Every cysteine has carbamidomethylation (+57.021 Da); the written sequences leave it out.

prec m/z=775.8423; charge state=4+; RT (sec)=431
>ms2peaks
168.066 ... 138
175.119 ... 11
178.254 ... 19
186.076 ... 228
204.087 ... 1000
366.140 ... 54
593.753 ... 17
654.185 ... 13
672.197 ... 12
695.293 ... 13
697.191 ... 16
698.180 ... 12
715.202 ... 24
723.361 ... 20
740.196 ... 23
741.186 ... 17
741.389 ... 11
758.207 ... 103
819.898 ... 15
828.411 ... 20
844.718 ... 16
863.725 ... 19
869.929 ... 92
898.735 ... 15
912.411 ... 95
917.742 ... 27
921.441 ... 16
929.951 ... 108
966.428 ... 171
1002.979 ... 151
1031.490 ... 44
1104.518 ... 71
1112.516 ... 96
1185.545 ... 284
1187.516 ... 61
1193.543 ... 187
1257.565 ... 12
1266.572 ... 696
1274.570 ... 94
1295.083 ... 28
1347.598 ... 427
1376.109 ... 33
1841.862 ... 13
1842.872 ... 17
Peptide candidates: not identified
Observed mass: 3099.340 Da

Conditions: Biological source: Homo sapiens. Peptides were produced with trypsin as the protease. Spectra were acquired by HCD fragmentation; the instrument was Orbitrap Fusion Lumos.